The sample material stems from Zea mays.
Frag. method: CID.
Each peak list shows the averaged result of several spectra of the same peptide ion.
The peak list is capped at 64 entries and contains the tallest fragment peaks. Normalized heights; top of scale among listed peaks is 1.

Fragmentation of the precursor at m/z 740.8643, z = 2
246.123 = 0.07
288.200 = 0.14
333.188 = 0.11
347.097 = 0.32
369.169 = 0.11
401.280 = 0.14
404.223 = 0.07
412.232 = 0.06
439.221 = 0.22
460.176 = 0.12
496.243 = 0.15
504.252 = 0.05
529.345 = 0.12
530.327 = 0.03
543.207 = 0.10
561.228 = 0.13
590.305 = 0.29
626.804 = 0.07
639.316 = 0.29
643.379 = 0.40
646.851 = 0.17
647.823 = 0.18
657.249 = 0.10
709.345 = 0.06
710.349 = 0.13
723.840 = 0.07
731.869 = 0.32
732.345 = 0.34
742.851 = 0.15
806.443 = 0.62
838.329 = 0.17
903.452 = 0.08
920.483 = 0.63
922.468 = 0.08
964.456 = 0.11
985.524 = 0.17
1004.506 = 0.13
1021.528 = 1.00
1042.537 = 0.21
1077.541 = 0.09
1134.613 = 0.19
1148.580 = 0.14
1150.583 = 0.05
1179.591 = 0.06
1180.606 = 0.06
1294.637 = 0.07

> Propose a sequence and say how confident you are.
GEC[Carbamidomethyl]LTNYNQLLR
Reliability: 99%

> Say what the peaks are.
288.200 y2; 347.097 b3; 401.280 y3; 460.176 b4; 529.345 y4; 561.228 b5; 639.316 y10-NH3^2; 643.379 y5; 647.823 y10^2; 657.249 b6-H2O; 732.345 prec-NH3^2; 806.443 y6; 838.329 b7; 903.452 y7-NH3; 920.483 y7; 1004.506 y8-NH3; 1021.528 y8; 1134.613 y9; 1294.637 y10

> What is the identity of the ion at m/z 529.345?
Ion y4 is the peak at m/z 529.345: the last 4 residues (QLLR), charge 1+.

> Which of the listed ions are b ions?
b3, b4, b5 and b7.